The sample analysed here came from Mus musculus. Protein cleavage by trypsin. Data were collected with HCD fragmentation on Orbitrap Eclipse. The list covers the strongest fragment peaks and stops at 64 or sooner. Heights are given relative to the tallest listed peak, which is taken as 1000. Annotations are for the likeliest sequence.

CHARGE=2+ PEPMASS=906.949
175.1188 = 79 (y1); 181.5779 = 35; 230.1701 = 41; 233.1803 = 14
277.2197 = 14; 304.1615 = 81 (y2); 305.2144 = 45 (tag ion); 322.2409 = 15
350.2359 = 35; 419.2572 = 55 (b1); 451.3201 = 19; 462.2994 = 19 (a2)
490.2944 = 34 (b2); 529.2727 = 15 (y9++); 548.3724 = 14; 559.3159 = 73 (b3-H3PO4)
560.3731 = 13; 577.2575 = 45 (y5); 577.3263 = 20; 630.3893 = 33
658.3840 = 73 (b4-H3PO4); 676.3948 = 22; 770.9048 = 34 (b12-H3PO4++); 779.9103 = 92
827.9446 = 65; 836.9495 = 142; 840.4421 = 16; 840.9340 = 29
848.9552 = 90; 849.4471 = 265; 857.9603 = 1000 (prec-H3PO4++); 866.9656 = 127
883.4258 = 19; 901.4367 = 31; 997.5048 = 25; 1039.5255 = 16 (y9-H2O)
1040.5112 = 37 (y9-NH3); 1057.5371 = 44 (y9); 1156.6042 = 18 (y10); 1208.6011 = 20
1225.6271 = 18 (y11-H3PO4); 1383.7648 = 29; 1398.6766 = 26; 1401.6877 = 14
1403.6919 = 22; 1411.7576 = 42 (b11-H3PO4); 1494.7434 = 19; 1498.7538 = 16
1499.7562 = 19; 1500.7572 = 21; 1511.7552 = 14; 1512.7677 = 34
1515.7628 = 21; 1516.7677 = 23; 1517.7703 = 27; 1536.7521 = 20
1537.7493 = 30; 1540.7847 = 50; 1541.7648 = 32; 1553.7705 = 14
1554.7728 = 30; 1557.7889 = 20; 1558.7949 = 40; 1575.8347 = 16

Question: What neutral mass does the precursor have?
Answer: That works out to 1811.883 Da: (m/z − 1.00728) × 2.

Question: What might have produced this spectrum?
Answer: [+304.2071]-NAS[+79.9663]VPNLRGSEER
Conf.: 99%
Other possibilities: none in contention